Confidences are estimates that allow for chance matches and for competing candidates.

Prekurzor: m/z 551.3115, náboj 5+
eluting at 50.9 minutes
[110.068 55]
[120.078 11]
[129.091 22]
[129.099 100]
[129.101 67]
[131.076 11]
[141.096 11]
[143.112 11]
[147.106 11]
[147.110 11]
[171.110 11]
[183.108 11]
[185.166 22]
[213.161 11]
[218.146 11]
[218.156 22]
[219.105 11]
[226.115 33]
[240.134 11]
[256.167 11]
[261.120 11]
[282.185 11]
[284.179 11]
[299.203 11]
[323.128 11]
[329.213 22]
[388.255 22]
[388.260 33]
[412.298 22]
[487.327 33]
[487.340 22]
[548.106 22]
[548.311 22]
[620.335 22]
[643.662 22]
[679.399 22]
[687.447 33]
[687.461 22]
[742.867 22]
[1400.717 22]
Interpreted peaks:
147.11: y1
218.15: y2
388.26: y4
487.33: y5
687.45: y7
643.66: y19+++
299.20: b3
412.30: b4
129.10: y1-H2O
282.19: b3-NH3
Putative peptide: KAVIVANKDDGSSVRPYGHATVVGLAK (confidence 90%)
Monoisotopic mass: 2751.5032 Da
Explained intensity: 28%
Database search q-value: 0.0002
From protein: 60S ribosomal protein L27 (CHLRE_17g701650v5, A8IQC1)
Taxon: Chlamydomonas reinhardtii
Observed mass: 2751.521 Da
Residues whose order the peaks leave open: K1-V3, V5-K8, D9-A20, T21-V22, G24-L25

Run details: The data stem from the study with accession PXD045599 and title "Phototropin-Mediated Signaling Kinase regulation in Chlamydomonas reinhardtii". Species sampled: Chlamydomonas reinhardtii. The proteins underwent trypsin digestion. These spectra were measured on TripleTOF 5600.